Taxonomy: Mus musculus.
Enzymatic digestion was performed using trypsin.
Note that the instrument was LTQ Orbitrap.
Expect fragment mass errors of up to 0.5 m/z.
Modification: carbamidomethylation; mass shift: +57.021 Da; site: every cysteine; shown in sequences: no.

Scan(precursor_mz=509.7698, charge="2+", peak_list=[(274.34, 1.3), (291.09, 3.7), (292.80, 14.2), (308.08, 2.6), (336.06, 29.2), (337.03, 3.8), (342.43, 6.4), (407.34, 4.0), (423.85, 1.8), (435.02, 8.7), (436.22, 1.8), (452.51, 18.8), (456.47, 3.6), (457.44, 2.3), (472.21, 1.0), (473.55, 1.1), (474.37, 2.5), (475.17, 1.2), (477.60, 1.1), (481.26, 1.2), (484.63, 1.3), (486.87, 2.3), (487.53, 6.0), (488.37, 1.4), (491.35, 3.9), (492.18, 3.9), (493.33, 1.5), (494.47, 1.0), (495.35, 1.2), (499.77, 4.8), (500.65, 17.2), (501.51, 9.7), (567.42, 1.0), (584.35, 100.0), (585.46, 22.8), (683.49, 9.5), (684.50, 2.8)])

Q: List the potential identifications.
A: DGYVPPKSR 99%

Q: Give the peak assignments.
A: 584.35 is y5+ | 336.06 is b3+ | 585.46 is y5+ 13C | 452.51 is y8++ | 500.65 is p-H2O++ | 292.80 is y5++ | 683.49 is y6+ | 435.02 is b4+ | 342.43 is y6++ | 684.50 is y6+ 13C | 308.08 is a3+ | 436.22 is b4+ 13C

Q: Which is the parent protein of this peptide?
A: Coronin-1A (Coro1a, O89053), residues 394 to 402.